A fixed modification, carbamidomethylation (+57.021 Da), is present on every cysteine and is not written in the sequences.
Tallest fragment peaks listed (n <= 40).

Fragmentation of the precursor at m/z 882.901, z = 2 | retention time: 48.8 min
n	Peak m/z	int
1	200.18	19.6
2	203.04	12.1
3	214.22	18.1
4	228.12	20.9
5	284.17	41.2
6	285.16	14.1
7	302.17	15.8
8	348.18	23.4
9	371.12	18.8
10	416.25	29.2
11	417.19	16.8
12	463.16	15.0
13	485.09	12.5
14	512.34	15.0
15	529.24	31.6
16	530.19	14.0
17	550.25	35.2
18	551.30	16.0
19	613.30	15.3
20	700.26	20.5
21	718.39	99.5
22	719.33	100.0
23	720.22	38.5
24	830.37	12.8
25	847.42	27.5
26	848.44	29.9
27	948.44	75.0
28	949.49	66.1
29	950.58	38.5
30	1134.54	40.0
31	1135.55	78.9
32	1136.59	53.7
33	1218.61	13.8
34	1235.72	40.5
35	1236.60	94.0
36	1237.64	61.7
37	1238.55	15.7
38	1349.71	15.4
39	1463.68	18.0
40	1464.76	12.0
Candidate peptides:
1. DSVN[Deamidated]LTWTEPASDGGSK: 75%
2. none of these: 25%
Observed mass: 1763.787 Da
Peak annotations: {"718.39": "y8", "948.44": "y10", "284.17": "b3-18", "1235.72": "y12", "1134.54": "y11", "550.25": "y6", "847.42": "y9", "348.18": "y4", "700.26": "y8-18", "1463.68": "y14", "417.19": "b4", "551.30": "y6 isotope", "302.17": "b3", "613.30": "b6-18", "463.16": "y5", "512.34": "b5-18", "1218.61": "y12-17", "830.37": "y9-17", "203.04": "b2", "1464.76": "y14 isotope"}

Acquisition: In terms of species, the sample is from Homo sapiens. The sample: material: skeletal muscle biopsy; clinical group: healthy (no neuromuscular disorder); extract: whole tissue protein lysate, tryptic digest. Proteolysis was carried out with trypsin. Precursors were fragmented using HCD; instrument: Orbitrap Fusion Lumos. Fragment tolerance: 0.5 m/z.